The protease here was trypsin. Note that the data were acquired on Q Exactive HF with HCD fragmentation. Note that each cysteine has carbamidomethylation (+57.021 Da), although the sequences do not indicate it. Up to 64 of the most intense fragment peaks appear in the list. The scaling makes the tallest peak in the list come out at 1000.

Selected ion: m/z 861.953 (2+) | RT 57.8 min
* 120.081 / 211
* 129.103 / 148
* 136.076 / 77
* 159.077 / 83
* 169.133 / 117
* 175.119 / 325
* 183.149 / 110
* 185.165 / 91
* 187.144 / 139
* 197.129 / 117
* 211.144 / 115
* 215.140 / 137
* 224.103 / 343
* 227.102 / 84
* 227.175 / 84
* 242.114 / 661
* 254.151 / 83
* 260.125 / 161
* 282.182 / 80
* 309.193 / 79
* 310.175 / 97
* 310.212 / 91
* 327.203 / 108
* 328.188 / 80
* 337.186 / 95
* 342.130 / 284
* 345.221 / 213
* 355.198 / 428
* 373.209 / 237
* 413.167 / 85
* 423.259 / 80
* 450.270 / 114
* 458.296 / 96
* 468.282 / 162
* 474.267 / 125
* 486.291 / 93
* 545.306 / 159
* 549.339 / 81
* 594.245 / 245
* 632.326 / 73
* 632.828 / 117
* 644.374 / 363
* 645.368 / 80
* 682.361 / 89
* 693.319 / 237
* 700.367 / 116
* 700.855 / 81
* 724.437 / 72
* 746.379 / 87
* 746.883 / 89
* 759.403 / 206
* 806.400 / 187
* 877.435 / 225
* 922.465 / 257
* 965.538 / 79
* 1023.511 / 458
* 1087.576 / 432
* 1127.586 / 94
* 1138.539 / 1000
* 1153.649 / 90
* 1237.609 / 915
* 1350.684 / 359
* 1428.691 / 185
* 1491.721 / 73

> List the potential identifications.
GTTLLVDTYDVAEAVR
Est. probability: 99%

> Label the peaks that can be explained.
ion	m/z
immonium Y	136.076
b2+	159.077
y1+	175.119
internal TL-CO	187.144
internal TL-H2O	197.129
internal TL	215.140
internal LL	227.175
b3-H2O+	242.114
b3+	260.125
internal LVD	328.188
b4-H2O+	355.198
b4+	373.209
a5+	458.296
b5-H2O+	468.282
y4+	474.267
b5+	486.291
y5+	545.306
y6+	644.374
y7+	759.403
y8+	922.465
y9+	1023.511
y10+	1138.539
y11+	1237.609
y12+	1350.684

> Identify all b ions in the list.
b2, b3, b4 and b5.

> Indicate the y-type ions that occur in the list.
y1, y4, y5, y6, y7, y8, y9, y10, y11 and y12.

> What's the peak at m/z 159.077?
Ion b2+ is the peak at m/z 159.077: the first 2 residues (GT), charge 1+.